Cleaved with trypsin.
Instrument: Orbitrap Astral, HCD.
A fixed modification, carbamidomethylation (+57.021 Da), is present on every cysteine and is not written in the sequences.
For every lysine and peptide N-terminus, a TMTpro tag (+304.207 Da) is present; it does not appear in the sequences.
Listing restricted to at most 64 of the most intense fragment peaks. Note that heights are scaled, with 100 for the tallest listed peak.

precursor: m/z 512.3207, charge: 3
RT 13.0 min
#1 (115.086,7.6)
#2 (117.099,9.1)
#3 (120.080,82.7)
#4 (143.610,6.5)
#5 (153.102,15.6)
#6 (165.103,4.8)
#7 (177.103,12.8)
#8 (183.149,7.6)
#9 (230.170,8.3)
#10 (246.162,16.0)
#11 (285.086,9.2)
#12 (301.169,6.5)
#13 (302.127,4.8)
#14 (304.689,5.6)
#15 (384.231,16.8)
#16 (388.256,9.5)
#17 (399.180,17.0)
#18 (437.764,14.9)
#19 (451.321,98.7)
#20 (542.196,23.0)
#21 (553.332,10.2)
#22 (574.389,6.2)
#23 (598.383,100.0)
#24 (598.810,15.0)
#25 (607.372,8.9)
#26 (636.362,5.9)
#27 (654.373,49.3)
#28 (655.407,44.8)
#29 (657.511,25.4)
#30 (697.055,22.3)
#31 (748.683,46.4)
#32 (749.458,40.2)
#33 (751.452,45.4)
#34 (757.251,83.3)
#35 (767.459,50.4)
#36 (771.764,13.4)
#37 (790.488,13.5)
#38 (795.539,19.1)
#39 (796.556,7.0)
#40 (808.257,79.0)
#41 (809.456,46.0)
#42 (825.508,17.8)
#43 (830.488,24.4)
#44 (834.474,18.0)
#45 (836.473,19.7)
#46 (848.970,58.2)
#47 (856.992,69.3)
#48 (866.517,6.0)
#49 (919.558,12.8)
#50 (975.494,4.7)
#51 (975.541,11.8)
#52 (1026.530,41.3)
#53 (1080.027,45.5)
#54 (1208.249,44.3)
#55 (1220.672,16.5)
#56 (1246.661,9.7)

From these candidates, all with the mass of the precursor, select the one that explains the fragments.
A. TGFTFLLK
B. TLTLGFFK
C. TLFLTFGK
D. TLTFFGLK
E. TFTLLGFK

Answer: E (TFTLLGFK). Match counts for b and y ions: 1 for A, 3 for B, 2 for C, 2 for D and 6 for E.

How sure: very high
Ion assignments: 451.321 y1; 598.383 y2; 655.407 y3; 553.332 b2; 654.373 b3; 767.459 b4; 636.362 b3-H2O; 749.458 b4-H2O; 919.558 b6-H2O; 120.080 immonium F